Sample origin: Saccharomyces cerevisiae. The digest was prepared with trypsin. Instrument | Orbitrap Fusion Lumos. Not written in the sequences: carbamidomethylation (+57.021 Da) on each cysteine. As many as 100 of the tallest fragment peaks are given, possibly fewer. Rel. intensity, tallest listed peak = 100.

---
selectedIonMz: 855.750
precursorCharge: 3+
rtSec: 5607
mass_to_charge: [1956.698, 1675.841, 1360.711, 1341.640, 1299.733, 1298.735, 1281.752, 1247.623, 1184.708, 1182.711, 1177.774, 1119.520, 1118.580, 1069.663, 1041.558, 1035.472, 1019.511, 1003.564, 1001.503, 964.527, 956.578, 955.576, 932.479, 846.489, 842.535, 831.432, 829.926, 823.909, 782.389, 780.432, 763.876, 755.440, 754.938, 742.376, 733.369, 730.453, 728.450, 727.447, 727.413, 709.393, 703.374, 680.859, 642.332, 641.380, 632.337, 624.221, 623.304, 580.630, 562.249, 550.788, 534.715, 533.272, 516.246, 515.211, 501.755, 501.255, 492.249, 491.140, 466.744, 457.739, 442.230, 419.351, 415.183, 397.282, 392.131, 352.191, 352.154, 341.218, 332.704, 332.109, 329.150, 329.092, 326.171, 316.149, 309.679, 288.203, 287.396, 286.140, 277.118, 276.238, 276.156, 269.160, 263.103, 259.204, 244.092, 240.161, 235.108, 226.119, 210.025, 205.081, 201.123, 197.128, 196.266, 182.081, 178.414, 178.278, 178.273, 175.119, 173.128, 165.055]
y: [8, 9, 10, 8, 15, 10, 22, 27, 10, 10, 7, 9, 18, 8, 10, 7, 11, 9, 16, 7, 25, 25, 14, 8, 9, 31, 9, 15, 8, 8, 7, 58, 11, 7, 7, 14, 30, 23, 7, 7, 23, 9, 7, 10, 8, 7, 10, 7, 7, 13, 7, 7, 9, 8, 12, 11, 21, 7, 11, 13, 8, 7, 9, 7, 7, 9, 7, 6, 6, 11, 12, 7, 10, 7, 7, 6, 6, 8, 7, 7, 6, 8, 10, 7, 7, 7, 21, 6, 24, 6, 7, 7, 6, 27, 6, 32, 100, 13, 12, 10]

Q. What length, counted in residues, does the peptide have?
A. 23 residues.

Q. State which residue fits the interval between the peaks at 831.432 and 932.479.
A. Difference 101.047, in line with threonine (T) (residue mass 101.048).

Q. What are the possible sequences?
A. RTLSSSAQTSVEIDSLFEGIDFY
How sure: high

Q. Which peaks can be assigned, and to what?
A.
182.081: y1
286.140: int. GID
316.149: int. SVE
329.150: y2
352.191: b7++
415.183: int. EGID
457.739: b9-H2O++
466.744: b9++
501.255: b10-H2O++
501.755: b10-H2O++ M+1
550.788: b11-H2O++
632.337: b6
680.859: b13++
703.374: b7
831.432: b8
932.479: b9
1001.503: b10-H2O
1019.511: b10
1118.580: b11
1247.623: b12
1360.711: b13
1675.841: b16

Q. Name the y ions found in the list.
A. y1 and y2.

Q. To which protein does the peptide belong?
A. Heat shock protein SSA1 (SSA1, P10591), residues 269 to 291 (not unique: other genes encoding it, 1).